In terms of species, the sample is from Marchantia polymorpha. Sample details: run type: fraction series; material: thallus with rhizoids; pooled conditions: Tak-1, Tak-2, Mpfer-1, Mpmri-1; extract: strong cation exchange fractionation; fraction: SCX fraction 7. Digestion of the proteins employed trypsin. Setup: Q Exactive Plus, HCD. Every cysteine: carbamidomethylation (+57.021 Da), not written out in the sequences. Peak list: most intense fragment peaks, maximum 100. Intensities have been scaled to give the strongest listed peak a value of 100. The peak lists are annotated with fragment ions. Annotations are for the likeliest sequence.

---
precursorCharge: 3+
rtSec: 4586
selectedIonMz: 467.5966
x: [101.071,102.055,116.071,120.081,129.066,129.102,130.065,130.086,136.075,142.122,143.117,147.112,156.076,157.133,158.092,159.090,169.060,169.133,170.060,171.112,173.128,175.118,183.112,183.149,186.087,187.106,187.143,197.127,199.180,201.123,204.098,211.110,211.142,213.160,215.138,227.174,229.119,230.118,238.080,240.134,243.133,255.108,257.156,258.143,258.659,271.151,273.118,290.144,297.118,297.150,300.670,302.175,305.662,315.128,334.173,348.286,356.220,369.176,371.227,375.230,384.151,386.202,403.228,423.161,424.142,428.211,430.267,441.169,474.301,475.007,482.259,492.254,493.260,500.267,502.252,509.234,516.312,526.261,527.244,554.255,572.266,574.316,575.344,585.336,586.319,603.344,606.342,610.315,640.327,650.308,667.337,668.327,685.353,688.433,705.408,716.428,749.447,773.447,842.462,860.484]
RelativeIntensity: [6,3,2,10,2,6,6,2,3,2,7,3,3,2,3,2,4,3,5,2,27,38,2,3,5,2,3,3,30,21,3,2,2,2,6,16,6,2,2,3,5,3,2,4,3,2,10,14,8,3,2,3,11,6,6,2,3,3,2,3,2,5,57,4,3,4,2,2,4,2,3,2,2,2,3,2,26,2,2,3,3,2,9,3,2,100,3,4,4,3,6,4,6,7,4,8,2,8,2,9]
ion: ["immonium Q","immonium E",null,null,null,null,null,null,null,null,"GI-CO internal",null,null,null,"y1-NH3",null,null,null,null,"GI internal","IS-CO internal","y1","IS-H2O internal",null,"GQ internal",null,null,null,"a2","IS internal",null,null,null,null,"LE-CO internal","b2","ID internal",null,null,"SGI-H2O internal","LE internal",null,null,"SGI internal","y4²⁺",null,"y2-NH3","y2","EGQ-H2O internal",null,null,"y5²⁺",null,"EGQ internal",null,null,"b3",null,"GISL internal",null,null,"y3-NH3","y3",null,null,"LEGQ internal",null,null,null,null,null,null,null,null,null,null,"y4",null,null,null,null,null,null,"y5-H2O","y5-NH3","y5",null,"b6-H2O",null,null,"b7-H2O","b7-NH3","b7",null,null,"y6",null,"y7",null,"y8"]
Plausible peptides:
- LLEGQSGISLIDR (almost certain)
Modifications: none
Calculated mass: 1399.7671 Da
Precursor error: +0.6 ppm
Matched intensity: 71%
Bonds covered: 10 of 12
Protein's organism: Marchantia polymorpha
Order not fixed by the main ion series: G4-Q5